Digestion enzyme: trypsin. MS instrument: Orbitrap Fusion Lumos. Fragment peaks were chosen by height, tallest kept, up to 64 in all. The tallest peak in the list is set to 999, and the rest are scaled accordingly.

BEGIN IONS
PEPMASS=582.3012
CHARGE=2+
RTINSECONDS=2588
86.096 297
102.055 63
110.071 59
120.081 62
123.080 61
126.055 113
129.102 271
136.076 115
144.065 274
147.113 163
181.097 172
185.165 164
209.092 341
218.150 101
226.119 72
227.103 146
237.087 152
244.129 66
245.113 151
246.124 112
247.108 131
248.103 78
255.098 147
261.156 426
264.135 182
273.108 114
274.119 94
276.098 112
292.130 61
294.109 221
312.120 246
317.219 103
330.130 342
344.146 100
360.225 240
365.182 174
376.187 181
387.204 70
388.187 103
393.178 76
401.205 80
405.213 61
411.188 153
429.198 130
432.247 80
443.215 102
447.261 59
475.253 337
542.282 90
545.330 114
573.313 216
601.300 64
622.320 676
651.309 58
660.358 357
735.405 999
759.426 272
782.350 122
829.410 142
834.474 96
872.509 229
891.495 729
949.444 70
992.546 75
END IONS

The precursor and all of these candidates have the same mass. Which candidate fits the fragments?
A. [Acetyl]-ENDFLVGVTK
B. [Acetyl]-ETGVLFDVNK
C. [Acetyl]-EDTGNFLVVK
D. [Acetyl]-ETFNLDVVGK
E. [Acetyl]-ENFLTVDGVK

B

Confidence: 0.85
Interpreted peaks: y6 (735.405) | y8 (891.495) | y5 (622.320) | y2 (261.156) | b3 (330.130) | y4 (475.253) | immonium L/I (86.096) | a1 (144.065) | y1-H2O (129.102) | b3-H2O (312.120) | y3 (360.225) | internal LFD (376.187) | y1 (147.113) | b4-H2O (411.188) | a2 (245.113) | b2-H2O (255.098) | b4 (429.198) | b2 (273.108) | y7 (834.474) | b5 (542.282) | a4 (401.205) | y9 (992.546) | y2-NH3 (244.129) | immonium E (102.055) | immonium F (120.081)